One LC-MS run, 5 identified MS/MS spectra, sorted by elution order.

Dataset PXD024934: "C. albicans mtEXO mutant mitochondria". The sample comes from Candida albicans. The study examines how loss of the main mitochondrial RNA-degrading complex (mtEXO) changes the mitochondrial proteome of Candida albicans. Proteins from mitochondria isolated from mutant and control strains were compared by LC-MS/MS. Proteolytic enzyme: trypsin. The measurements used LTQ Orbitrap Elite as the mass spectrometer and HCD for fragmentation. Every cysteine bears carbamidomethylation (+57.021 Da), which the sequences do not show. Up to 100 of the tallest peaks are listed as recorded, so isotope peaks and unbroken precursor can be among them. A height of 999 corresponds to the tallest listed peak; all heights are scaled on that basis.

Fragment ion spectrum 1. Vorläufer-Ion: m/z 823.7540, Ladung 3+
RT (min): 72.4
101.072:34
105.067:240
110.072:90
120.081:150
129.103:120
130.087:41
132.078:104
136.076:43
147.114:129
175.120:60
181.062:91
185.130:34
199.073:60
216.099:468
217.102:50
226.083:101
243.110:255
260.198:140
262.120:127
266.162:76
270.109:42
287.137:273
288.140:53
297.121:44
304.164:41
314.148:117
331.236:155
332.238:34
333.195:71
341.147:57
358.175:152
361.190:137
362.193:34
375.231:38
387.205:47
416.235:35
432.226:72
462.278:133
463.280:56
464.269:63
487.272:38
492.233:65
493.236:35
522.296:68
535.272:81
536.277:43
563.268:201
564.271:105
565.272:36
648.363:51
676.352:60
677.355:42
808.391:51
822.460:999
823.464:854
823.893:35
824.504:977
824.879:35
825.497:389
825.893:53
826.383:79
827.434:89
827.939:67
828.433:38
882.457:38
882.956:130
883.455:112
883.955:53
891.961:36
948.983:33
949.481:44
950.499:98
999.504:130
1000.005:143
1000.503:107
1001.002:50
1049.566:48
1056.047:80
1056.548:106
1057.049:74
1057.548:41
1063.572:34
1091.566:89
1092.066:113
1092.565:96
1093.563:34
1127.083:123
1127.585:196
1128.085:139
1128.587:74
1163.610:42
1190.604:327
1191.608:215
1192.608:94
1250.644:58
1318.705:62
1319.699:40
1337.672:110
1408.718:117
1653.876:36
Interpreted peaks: 101.072: imm Q; 110.072: imm H; 120.081: imm F; 175.120: y1; 199.073: b2-NH3; 216.099: b2; 217.102: b2 iso1; 270.109: b3-NH3; 287.137: b3; 288.140: b3 iso1; 341.147: b4-NH3; 358.175: b4; 827.434: y14++; 827.939: y14++ iso1; 828.433: y14++ iso2; 882.457: y15-H2O++; 882.956: y15-NH3++; 883.455: y15-NH3++ iso1; 883.955: y15-NH3++ iso2; 948.983: y16++; 949.481: y16++ iso1; 999.504: y17++; 1000.005: y17++ iso1; 1000.503: y17++ iso2; 1001.002: y17++ iso3; 1056.047: y18++; 1056.548: y18++ iso1; 1057.049: y18++ iso2; 1057.548: y18++ iso3; 1091.566: y19++; 1092.066: y19++ iso1; 1092.565: y19++ iso2; 1127.083: y20++; 1127.585: y20++ iso1; 1128.085: y20++ iso2; 1128.587: y20++ iso3; 1190.604: y10; 1191.608: y10 iso1; 1192.608: y10 iso2; 1318.705: y11; 1319.699: y11 iso1; 1653.876: y14
Best match: SQAAITDQPTHKPEMVLNNFAR at M+1, probability 0.99
Mods: none
Molecular formula: C106H170N32O34S

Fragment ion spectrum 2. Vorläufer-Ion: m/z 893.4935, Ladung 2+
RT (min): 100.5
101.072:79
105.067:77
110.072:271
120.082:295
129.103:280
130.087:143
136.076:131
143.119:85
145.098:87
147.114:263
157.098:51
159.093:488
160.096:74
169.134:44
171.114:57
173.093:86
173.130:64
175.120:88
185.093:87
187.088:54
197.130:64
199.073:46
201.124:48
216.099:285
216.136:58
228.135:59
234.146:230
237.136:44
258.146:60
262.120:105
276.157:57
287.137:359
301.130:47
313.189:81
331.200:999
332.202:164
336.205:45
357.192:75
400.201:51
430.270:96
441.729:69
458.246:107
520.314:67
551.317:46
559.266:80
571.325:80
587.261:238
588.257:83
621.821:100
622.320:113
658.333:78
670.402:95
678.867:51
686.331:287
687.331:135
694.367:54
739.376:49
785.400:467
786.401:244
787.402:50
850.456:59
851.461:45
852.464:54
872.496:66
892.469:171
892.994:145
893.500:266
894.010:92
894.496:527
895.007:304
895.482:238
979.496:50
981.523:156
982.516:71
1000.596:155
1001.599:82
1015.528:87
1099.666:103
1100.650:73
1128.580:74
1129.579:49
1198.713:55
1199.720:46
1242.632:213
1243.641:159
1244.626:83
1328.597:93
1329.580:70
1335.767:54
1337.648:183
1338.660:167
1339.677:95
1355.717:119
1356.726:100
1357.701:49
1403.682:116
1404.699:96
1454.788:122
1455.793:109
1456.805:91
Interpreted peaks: 101.072: imm Q; 110.072: imm H; 120.082: imm F; 129.103: y1-H2O; 130.087: y1-NH3; 136.076: imm Y; 147.114: y1; 157.098: internal PS-CO; 169.134: internal VP-CO; 185.093: internal PS; 197.130: internal VP; 199.073: b2-NH3; 216.099: b2; 216.136: y2-H2O; 228.135: internal NI; 234.146: y2; 237.136: internal HV; 262.120: internal FN; 287.137: b3; 301.130: internal YH; 313.189: y3-H2O; 331.200: y3; 332.202: y3 iso1; 336.205: internal HVV; 400.201: internal YHV; 430.270: y4; 441.729: b8++; 458.246: internal PVFN; 559.266: a5; 571.325: internal PVFNI; 587.261: b5; 621.821: b11++; 622.320: b11++ iso1; 658.333: a6; 686.331: b6; 687.331: b6 iso1; 785.400: b7; 786.401: b7 iso1; 787.402: b7 iso2; 892.994: precursor++; 893.500: precursor++ iso1; 981.523: b9; 1000.596: y9; 1001.599: y9 iso1; 1099.666: y10; 1128.580: b10; 1129.579: b10 iso1; 1242.632: b11; 1243.641: b11 iso1; 1355.717: b12; 1356.726: b12 iso1; 1454.788: b13; 1455.793: b13 iso1; 1456.805: b13 iso2
Best match: SQAYHVVPVFNIVPSK at M+1, probability 0.99
Mods: none
Molecular formula: C84H129N21O22

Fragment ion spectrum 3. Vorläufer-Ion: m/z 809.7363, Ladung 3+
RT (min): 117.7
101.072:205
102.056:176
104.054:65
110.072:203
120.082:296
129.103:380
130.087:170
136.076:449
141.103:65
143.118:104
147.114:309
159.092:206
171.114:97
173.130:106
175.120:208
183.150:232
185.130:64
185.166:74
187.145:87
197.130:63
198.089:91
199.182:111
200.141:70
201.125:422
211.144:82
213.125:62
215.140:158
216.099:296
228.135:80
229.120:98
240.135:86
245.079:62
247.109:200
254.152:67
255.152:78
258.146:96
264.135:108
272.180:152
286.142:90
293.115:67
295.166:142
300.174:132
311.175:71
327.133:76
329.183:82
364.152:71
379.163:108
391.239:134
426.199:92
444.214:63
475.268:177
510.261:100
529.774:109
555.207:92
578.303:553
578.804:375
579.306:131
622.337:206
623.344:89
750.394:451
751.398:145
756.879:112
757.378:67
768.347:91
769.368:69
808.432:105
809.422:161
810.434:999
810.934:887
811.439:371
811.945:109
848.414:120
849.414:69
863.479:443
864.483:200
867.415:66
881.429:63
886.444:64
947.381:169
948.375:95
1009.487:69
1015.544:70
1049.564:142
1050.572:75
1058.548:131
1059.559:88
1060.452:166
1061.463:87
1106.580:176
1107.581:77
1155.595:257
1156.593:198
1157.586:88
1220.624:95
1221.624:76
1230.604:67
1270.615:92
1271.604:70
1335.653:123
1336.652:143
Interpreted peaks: 101.072: imm Q; 102.056: imm E; 104.054: imm M; 129.103: y1-H2O; 130.087: y1-NH3; 147.114: y1; 258.146: y2-NH3; 379.163: b7-H2O++; 529.774: y9++; 578.303: y10++; 578.804: y10++ iso1; 579.306: y10++ iso2; 848.414: y7; 849.414: y7 iso1; 881.429: b17-H2O++; 947.381: b9; 1058.548: y9; 1059.559: y9 iso1; 1060.452: b10; 1061.463: b10 iso1; 1155.595: y10; 1156.593: y10 iso1; 1157.586: y10 iso2; 1270.615: b12
Best match: KMGDDDLGDIPIPPISDEELQK at M+2, probability 0.85
Mods: none
Molecular formula: C104H169N25O39S

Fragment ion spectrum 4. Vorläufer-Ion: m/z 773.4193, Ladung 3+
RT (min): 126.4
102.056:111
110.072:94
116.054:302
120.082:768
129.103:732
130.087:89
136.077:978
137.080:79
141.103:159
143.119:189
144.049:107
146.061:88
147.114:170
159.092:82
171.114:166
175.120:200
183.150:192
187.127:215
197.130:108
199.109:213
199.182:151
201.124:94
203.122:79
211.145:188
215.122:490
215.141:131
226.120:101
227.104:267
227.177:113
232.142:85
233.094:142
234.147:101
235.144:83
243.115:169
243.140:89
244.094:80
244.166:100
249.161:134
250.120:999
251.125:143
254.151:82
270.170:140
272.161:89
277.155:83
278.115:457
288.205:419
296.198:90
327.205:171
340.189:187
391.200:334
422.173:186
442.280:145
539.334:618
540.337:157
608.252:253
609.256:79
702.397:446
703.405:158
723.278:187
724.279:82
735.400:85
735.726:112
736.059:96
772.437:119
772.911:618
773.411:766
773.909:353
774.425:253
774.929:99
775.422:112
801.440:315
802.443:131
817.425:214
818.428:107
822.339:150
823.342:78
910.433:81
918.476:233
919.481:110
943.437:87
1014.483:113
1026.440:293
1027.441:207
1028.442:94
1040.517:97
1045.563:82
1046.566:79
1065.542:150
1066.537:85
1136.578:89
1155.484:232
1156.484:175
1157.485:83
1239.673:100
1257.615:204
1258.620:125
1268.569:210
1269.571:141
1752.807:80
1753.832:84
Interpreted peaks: 102.056: imm E; 120.082: imm F; 129.103: y1-H2O; 130.087: y1-NH3; 136.077: imm Y; 137.080: imm Y iso1; 147.114: y1; 183.150: a2; 211.145: b2; 234.147: y2; 340.189: b3; 801.440: y7; 802.443: y7 iso1; 1239.673: y10
Best match: LPEINESPVVFYKPIEDLSK at M+1, probability 0.90; LPEIN(deam)ESPVVFYKPIEDLSK, probability 0.10
Mods: none
Molecular formula: C108H169N23O33

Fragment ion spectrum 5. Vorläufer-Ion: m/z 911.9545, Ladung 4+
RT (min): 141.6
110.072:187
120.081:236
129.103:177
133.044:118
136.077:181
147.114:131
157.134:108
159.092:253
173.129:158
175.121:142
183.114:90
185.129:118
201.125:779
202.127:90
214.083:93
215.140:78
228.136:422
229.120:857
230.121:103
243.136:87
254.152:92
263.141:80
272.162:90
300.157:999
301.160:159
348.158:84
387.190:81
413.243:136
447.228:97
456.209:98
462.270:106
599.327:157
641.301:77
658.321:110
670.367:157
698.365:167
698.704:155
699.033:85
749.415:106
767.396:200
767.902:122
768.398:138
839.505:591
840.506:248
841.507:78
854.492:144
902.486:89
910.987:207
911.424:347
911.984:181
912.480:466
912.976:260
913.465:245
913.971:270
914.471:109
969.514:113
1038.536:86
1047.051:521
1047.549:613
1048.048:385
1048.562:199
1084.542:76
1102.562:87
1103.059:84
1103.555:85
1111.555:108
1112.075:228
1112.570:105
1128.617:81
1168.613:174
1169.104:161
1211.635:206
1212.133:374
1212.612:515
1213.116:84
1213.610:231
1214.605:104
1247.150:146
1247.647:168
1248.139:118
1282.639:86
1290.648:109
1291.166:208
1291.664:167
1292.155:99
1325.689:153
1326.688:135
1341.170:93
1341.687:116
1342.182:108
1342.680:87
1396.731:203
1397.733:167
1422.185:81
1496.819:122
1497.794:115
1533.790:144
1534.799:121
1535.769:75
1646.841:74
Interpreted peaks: 110.072: imm H; 133.044: imm C(cam); 136.077: imm Y; 157.134: internal IA-CO; 175.121: y1; 185.129: internal IA; 201.125: a2; 202.127: a2 iso1; 215.140: internal LE-CO; 229.120: b2; 230.121: b2 iso1; 243.136: internal LE; 263.141: internal YV; 272.162: a3; 300.157: b3; 301.160: b3 iso1; 348.158: internal PSY; 413.243: b4; 447.228: internal PSYV; 462.270: y4; 599.327: y5; 670.367: y6; 698.365: y20+++; 698.704: y20+++ iso1; 699.033: y20+++ iso2; 767.396: y15++; 767.902: y15++ iso1; 768.398: y15++ iso2; 854.492: y8; 969.514: y9; 1038.536: y20-NH3++; 1047.051: y20++; 1047.549: y20++ iso1; 1048.048: y20++ iso2; 1084.542: y10; 1102.562: y21-H2O++; 1103.059: y21-H2O++ iso1; 1103.555: y21-H2O++ iso2; 1111.555: y21++; 1211.635: y23++; 1212.133: y23++ iso1; 1212.612: y12; 1213.610: y12 iso1; 1214.605: y12 iso2; 1247.150: y24++; 1247.647: y24++ iso1; 1248.139: y24++ iso2; 1290.648: y25++; 1325.689: y13; 1326.688: y13 iso1; 1341.170: y26++; 1396.731: y14; 1397.733: y14 iso1; 1533.790: y15; 1534.799: y15 iso1; 1646.841: y16
Best match: DIALSSGSACTSASLEPSYVLHALGADDALAHSSIR at M+2, probability 0.99
Mods: only the fixed ones
Molecular formula: C154H248N44O56S